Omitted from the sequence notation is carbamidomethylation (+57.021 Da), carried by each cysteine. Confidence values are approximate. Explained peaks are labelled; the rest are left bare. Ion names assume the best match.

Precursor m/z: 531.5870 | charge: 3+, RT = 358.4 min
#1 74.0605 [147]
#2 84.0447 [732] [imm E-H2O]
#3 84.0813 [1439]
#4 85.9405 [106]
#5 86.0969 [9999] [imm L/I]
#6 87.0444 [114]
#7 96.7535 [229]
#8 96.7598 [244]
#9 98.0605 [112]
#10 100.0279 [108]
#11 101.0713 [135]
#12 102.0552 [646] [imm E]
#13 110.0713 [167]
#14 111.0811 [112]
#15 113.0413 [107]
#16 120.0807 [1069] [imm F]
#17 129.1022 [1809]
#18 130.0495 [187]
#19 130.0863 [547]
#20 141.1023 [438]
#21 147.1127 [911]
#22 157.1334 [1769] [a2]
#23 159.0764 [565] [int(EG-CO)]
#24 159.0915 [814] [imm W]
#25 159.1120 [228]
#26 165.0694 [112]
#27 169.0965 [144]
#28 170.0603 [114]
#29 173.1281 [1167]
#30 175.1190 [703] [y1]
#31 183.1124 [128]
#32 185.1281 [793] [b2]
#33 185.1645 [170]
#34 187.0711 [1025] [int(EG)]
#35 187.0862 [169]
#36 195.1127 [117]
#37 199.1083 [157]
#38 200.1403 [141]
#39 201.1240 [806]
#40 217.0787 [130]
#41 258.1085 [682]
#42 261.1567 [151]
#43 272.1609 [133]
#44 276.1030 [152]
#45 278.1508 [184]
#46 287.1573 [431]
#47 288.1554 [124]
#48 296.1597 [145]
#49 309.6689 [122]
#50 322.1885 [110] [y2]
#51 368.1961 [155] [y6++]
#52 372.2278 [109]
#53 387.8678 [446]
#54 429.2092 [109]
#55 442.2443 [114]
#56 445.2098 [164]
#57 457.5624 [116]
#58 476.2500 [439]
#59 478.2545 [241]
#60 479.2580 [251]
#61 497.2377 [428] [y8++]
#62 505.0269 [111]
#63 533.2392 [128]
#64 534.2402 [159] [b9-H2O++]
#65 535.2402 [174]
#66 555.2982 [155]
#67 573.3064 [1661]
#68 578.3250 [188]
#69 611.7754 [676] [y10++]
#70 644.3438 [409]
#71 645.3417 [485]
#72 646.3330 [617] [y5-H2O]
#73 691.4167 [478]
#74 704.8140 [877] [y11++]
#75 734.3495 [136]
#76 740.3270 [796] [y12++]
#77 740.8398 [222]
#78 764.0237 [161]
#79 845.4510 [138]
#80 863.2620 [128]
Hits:
- IAWNDEEAREGFR | 99%
Modified residues: none
Chemical formula: C69H101N21O23
Precursor mass error: +0.8 ppm
Cleavages seen: 7 of 12
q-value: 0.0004
Protein match: Propionyl-CoA carboxylase alpha chain, mitochondrial (TRIADDRAFT_49717, B3RM07)
Position in protein: 197-209
Probable co-eluting peptide: M[+15.9949]QKEIVSLAPPTMK, 3+, precursor 530.29. Ions: 147.1127 = y1; 276.1030 = b2; 278.1508 = y2; 476.2500 = y4; 533.2392 = b4; 573.3064 = y5; 644.3438 = y6

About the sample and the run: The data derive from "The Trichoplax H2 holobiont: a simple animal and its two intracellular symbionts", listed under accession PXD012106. This one is from Trichoplax sp. H2. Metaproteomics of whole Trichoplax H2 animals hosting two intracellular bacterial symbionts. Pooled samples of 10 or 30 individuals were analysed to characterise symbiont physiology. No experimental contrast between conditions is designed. Sample conditions: material: whole animals. Cleaved with trypsin. Spectra were acquired by HCD fragmentation; the instrument was Q Exactive.